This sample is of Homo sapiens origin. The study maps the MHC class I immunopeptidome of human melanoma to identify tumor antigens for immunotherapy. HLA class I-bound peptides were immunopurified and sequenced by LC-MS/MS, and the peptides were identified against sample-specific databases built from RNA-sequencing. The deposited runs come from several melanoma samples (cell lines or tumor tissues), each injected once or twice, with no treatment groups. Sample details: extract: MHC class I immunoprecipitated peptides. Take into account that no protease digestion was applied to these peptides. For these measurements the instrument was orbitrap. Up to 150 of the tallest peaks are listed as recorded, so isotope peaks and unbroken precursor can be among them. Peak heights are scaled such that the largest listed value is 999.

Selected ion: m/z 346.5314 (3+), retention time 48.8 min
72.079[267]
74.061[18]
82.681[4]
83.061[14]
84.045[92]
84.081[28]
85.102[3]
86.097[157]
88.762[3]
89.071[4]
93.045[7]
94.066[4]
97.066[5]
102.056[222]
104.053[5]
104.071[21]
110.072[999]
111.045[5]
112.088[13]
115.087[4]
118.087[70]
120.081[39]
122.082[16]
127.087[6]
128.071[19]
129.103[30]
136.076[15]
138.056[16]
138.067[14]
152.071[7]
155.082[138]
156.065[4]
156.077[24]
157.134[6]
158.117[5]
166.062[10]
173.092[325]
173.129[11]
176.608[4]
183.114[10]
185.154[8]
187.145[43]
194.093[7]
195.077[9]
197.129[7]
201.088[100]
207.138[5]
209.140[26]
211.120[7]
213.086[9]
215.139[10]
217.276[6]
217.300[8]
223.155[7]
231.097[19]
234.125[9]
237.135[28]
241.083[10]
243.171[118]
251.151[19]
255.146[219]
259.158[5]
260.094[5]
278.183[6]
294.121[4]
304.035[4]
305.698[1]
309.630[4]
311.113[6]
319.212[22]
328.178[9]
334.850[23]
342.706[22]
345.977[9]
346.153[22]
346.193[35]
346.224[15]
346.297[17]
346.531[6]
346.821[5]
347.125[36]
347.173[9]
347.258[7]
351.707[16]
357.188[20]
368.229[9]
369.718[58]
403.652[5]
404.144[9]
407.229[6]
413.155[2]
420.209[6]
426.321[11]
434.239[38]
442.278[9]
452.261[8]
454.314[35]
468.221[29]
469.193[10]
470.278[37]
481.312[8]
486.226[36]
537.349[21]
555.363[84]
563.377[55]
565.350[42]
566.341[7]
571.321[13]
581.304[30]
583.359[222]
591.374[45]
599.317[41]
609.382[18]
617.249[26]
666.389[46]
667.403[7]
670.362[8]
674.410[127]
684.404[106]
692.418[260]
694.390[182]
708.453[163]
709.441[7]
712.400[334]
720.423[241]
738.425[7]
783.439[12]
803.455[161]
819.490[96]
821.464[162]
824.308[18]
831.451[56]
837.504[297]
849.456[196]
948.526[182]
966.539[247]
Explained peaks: y(1) +V (118.087), y(2) +H (255.146), y(3) +L (368.229), y(4) +L (481.312), y(5) 2+ +R (319.212), y(6) +A (708.453), y(7) +E (837.504), y(8) +E (966.539), b(2) +AE (201.088), b(7) (783.439), y(2)-H2O (237.135), y(7)-H2O (819.490), y(8)-H2O (948.526), a(2) (173.092), prec 3+ (346.531), int LH-CO (223.155), int LH (251.151), int EAR (357.188), int ARLL (454.314), immonium V (72.079), immonium E-H2O (84.045), immonium L/I (86.097), immonium E (102.056), immonium H (110.072), immonium R-NH3 (112.088)
ID: AEEARLLHV 99%
PTMs: none; Chemical formula: C45H76N14O14; Mass error: +5.6 ppm; Explained intensity: 48%; Bond coverage: 8 of 8; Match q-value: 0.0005; Source protein: Pre-mRNA-splicing factor SLU7 (SLU7, O95391); Residues: 531-539; Neutral mass: 1036.572 Da